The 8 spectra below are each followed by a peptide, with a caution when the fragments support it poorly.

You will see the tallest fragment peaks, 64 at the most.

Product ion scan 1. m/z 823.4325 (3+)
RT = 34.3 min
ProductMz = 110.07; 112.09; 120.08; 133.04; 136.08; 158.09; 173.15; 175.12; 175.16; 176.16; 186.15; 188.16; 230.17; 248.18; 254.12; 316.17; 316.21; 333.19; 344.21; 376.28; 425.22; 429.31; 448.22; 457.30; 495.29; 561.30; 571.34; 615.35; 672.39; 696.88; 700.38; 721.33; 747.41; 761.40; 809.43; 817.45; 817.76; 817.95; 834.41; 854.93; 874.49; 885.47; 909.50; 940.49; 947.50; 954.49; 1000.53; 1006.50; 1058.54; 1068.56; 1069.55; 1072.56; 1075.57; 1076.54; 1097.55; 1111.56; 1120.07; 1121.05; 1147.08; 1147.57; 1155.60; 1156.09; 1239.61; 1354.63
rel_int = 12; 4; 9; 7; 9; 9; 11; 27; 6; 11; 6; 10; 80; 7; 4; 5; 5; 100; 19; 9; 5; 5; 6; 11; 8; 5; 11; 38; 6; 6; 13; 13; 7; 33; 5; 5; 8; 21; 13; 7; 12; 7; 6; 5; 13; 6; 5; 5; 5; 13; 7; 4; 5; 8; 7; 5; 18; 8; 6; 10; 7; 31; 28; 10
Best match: (tmt)-NLNEK(tmt)D(cam)YELLC(cam)LDGTR
Estimated confidence: 0.40
Could also be: (tmt)-NLNE(cam)K(tmt)DYELLC(cam)LDGTR (prob. 0.35)
Observed mass: 2467.276 Da
Explained peaks, taking the likeliest candidate:
mz,ion
112.09,R-NH3 immonium
133.04,C(cam) immonium
136.08,Y immonium
158.09,y1-NH3
175.12,y1
230.17,intact tag
316.21,a1
333.19,y3
344.21,b1
429.31,a2
448.22,y4
457.30,b2
561.30,y5
571.34,b3
615.35,b6^2+
672.39,a4
696.88,b7^2+
700.38,b4
721.33,y6
761.40,b8^2+
809.43,b9-NH3^2+
817.76,prec-NH3^3+
817.95,b9^2+
834.41,y7
874.49,b10^2+
947.50,y8
1006.50,y14^2+
1068.56,b13^2+
1076.54,y9
1239.61,y10

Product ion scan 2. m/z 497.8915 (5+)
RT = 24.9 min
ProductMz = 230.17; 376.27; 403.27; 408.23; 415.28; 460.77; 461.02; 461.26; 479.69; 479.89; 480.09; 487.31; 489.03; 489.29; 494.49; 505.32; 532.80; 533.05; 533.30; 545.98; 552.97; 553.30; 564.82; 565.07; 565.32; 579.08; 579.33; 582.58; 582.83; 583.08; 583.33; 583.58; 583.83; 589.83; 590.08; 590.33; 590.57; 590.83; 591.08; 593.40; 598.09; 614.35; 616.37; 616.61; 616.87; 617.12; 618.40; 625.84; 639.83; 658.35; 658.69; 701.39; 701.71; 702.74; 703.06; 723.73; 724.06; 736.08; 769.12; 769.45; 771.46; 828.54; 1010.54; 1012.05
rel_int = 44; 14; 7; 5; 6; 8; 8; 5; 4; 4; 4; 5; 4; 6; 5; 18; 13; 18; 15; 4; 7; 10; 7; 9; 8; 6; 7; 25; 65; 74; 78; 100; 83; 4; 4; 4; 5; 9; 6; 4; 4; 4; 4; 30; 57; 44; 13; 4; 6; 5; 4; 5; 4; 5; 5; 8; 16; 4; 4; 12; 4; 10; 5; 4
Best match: (tmt)-LK(tmt)EC(cam)C(cam)EK(tmt)PLLEK(tmt) with a sodium ion in place of a proton (+21.982 Da) (unlocalised)
Estimated confidence: 0.40
Observed mass: 2484.421 Da
Explained peaks:
mz,ion
230.17,intact tag
376.27,y1
415.28,b3^2+
487.31,y2-H2O
494.49,prec-NH3^5+
505.32,y2
552.97,y9^3+
553.30,b7^3+
593.40,y6^2+
618.40,y3
828.54,y5

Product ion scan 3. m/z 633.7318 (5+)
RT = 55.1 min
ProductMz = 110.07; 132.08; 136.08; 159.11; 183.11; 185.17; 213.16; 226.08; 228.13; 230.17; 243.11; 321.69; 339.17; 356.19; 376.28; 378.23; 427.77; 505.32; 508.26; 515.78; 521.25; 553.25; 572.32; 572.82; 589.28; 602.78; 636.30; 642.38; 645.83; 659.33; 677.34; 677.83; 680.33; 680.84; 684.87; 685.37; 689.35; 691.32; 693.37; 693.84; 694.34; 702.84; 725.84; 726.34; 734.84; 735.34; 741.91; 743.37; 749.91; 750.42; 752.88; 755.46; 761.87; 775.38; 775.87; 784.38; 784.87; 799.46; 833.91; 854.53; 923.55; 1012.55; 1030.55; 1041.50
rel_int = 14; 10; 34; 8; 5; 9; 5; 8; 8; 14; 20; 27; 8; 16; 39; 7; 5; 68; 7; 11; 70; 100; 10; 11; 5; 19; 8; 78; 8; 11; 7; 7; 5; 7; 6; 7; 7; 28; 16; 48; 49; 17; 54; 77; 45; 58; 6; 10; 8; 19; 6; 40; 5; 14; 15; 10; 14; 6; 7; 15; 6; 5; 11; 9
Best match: unidentified
Observed mass: 3163.623 Da

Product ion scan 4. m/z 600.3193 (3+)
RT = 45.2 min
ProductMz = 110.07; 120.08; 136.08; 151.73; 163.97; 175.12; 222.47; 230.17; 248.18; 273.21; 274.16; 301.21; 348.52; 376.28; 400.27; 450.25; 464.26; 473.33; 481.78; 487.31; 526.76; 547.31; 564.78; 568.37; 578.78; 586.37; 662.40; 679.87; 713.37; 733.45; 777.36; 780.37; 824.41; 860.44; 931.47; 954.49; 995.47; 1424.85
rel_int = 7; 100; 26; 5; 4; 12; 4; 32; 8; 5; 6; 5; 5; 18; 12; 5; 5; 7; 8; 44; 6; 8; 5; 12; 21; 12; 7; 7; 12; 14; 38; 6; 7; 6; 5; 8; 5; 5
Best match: (tmt)-AVM(ox)DDFAAFVE(-h2o)K(tmt)
Estimated confidence: 0.90
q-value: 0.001
Protein: Albumin (ALB, P02768)
Observed mass: 1797.936 Da
Explained peaks:
mz,ion
120.08,F immonium
230.17,intact tag
273.21,a1
301.21,b1
376.28,y1
400.27,b2
487.31,y2
547.31,b3
568.37,y3-H2O
586.37,y3
713.37,b5-CH4SO
733.45,y4
777.36,b5
931.47,b7-CH4SO
995.47,b7

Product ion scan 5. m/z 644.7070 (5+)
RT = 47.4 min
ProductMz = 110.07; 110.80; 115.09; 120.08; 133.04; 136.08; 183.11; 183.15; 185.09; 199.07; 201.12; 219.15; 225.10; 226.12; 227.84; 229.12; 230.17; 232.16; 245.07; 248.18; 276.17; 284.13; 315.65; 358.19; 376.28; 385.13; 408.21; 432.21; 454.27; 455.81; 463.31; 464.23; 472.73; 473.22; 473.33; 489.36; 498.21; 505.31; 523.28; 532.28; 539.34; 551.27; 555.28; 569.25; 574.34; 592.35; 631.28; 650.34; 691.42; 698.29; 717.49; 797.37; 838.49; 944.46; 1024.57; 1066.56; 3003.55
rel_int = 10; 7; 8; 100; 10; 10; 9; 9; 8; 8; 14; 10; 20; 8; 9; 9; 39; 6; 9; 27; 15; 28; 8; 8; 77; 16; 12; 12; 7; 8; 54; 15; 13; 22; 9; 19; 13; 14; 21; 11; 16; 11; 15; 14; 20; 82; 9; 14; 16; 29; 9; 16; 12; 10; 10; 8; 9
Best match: SHC(cam)IAEVENDEM(ox)PADLPSLAADFVESK(tmt)
Estimated confidence: 0.50
Could also be: SHC(cam)IAEVENDEMPADLP(ox)SLAADFVESK(tmt) (prob. 0.20); SHC(cam)IAEVENDEMP(ox)ADLPSLAADFVESK(tmt) (prob. 0.20)
Protein: Albumin (ALB, P02768)
Observed mass: 3218.499 Da
Explained peaks, taking the likeliest candidate:
mz,ion
110.07,H immonium
120.08,F immonium
133.04,C(cam) immonium
183.11,internal SL-H2O
185.09,internal PS
201.12,internal SL
225.10,b2
229.12,internal EV
230.17,intact tag
232.16,y2^2+
245.07,internal DE
284.13,internal PAD
376.28,y1
385.13,b3
463.31,y2
498.21,b4
555.28,internal PSLAAD
569.25,b5
574.34,y3-H2O
592.35,y3
691.42,y4
698.29,b6
797.37,b7
838.49,y5

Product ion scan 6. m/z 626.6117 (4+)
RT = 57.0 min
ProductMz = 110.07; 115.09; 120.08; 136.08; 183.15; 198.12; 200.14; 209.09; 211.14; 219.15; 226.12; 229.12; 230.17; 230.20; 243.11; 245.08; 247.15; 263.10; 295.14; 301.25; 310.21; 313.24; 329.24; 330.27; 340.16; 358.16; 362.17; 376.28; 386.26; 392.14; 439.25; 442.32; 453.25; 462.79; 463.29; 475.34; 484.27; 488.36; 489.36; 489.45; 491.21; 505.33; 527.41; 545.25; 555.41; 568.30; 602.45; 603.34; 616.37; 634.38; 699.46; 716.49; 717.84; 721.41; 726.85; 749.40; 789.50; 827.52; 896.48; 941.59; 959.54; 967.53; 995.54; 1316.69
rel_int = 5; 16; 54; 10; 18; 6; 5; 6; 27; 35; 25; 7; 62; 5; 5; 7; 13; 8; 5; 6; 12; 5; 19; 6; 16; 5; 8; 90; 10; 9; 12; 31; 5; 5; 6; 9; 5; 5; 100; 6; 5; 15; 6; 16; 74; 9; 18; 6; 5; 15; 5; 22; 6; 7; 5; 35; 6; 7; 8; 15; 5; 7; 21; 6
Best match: VFDEFK(tmt)PLVEEPQNLIK(tmt)
Estimated confidence: 0.99
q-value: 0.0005
Protein: Albumin (ALB, P02768)
Observed mass: 2502.418 Da
Explained peaks:
mz,ion
120.08,F immonium
183.15,internal PL-CO
198.12,internal PQ-CO
211.14,internal PL
219.15,a2
226.12,internal PQ
229.12,internal VE
230.17,intact tag
243.11,internal QN
245.08,internal DE
247.15,b2
263.10,internal FD
310.21,internal PLV
340.16,internal PQN
358.16,internal VEE
362.17,b3
376.28,y1
392.14,internal FDE
439.25,internal PLVE
462.79,y6-NH3^2+
463.29,y6-NH3^2+ 13C
489.36,y2
491.21,b4
505.33,internal FK(tmt)
568.30,internal PLVEE
602.45,y3
603.34,b8^2+
616.37,internal EFK(tmt)-H2O
634.38,internal EFK(tmt)
699.46,y4-NH3
716.49,y4
749.40,internal DEFK(tmt)
827.52,y5-NH3
941.59,y6
995.54,b6

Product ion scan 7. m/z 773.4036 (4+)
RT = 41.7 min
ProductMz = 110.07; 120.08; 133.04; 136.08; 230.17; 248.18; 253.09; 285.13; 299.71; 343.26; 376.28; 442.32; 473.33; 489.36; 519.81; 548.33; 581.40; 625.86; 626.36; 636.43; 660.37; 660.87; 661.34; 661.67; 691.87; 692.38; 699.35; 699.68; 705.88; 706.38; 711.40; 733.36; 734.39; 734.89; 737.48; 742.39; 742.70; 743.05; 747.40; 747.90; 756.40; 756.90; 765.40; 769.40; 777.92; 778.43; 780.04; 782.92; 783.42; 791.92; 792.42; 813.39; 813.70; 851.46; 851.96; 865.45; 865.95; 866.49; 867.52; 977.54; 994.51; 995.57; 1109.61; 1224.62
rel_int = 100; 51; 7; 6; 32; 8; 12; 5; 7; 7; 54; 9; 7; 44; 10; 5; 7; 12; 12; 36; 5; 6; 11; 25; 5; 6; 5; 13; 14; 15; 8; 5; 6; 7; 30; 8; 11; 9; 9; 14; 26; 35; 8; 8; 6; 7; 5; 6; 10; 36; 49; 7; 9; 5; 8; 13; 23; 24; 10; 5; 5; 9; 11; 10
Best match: (tmt)-LVRPE(-h2o)VDVMC(cam)TAFHDNEETFLK(tmt)
Estimated confidence: 0.30
Could also be: (tmt)-LVRPEVD(-h2o)VMC(cam)TAFHDNEETFLK(tmt) (prob. 0.25)
Observed mass: 3089.585 Da
Explained peaks, taking the likeliest candidate:
mz,ion
110.07,H immonium
120.08,F immonium
133.04,C(cam) immonium
230.17,intact tag
253.09,internal HD
285.13,internal FH
299.71,b3^2+
343.26,b1
376.28,y1
442.32,b2
489.36,y2
581.40,b3-NH3
625.86,b9^2+
626.36,b9^2+ 13C
636.43,y3
661.34,b15^3+
699.35,b16^3+
699.68,b16^3+ 13C
705.88,b10^2+
706.38,b10^2+ 13C
737.48,y4
747.40,b11-H2O^2+
747.90,b11-NH3^2+
756.40,b11^2+
756.90,b11^2+ 13C
782.92,b12-H2O^2+
783.42,b12-NH3^2+
791.92,b12^2+
792.42,b12^2+ 13C
865.45,b13^2+
865.95,b13^2+ 13C
977.54,y6-H2O
995.57,y6
1109.61,y7
1224.62,y8

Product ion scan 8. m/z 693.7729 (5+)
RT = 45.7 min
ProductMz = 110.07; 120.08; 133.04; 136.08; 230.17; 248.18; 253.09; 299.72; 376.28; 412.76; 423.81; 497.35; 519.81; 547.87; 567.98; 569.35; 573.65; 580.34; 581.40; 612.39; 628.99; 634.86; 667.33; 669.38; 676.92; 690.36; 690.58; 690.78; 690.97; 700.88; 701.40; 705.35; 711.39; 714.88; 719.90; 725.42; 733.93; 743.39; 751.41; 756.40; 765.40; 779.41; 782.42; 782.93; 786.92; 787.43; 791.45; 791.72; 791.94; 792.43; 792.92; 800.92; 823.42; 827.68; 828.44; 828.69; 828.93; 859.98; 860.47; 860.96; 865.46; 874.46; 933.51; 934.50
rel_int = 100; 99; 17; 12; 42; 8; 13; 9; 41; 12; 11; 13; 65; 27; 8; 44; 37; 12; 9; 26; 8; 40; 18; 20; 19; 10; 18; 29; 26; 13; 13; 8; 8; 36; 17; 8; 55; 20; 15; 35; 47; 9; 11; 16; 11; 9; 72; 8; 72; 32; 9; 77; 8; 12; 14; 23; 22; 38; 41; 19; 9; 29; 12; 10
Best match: none found
Observed mass: 3463.828 Da

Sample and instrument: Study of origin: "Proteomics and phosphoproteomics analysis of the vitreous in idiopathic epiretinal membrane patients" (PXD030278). Material from Homo sapiens was analysed. The study characterizes the vitreous proteome and phosphoproteome of patients with idiopathic epiretinal membrane, compared with patients with idiopathic macular hole as controls, to find fibrosis-related biomarkers and therapeutic targets. Samples were TMT-labelled and pooled, with parallel reaction monitoring used for verification. Recorded for this sample: material: vitreous humor. Digestion of the proteins employed trypsin. Spectra were acquired by HCD fragmentation; the instrument was Orbitrap Exploris 480.